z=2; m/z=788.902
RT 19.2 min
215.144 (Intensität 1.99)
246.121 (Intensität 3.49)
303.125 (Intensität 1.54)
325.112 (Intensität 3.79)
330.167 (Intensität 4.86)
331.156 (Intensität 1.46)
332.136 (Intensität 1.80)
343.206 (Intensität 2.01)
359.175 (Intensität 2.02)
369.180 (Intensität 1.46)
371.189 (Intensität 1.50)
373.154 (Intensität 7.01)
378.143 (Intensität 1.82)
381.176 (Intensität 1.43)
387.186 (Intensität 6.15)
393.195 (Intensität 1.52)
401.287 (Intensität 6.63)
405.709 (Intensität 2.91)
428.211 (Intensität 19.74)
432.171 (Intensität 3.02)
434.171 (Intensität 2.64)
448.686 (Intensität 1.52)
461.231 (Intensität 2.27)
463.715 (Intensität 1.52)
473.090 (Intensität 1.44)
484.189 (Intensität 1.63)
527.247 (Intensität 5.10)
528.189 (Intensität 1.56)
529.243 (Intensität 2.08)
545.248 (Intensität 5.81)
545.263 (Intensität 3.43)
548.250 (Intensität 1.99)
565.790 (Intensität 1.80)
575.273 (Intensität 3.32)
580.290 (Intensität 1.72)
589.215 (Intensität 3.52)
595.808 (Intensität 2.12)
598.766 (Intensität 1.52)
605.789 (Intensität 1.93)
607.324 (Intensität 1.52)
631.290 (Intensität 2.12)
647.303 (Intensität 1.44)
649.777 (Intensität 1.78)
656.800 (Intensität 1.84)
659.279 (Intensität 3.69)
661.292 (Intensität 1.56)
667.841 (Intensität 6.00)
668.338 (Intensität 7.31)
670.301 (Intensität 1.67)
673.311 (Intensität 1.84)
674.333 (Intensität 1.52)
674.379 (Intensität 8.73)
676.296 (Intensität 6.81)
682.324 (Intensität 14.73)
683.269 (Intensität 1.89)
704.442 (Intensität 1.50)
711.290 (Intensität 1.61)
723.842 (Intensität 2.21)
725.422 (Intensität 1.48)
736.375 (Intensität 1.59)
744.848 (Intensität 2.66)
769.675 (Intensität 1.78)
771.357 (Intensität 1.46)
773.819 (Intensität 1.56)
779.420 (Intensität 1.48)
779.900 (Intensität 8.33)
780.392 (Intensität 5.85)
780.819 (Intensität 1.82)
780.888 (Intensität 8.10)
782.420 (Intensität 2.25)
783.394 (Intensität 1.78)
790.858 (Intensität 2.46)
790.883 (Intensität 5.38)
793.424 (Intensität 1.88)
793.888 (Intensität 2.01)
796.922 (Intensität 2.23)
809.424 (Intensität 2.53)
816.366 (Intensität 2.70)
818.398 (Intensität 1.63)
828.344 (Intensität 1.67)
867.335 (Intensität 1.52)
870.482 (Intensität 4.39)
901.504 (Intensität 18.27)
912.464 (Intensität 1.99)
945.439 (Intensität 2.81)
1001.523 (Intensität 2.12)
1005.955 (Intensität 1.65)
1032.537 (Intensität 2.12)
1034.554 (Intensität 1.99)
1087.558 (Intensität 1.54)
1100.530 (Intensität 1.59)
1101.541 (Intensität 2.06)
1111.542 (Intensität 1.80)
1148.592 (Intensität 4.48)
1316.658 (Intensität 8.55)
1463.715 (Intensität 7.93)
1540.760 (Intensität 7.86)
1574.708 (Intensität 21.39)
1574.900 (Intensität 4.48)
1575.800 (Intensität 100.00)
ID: IESGSAMLNGTDLLR (0.99)
Mods: none | Elemental formula: C65H113N19O24S | Calculated monoisotopic mass: 1575.7927 Da | Intensity explained: 27% | Cleavages seen: 8 of 14 | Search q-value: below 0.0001 | Neutral mass: 1575.789 Da | Order not shown by the fragments: S5-A6, L8-N9, G10-D12, L13-R15
What each peak is: b3 (330.167), internal MLN (359.175), b4-H2O (369.180), b4 (387.186), y3 (401.287), b6-H2O (527.247), b6 (545.263), y11++ (595.808), y13++ (667.841), y13++ iso1 (668.338), y6 (674.379), b7 (676.296), y14-NH3++ (723.842), b8-H2O (771.357), parent-H2O++ (779.900), parent-NH3++ (780.392), parent-NH3++ iso1 (780.888), y8 (901.504), y9 (1032.537), y13-H2O (1316.658), y14 (1463.715)

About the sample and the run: This sample is of Akkermansia muciniphila ATCC BAA-835 origin. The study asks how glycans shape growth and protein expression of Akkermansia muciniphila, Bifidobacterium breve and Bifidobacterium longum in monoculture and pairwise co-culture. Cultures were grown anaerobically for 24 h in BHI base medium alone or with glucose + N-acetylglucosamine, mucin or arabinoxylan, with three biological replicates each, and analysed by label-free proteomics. Conditions of this sample: strain: ATCC BAA-835; treatment: monoculture; medium: BHI base medium; material: cell pellet; time: 24 h. Proteolytic enzyme: trypsin. Instrument | timsTOF Pro.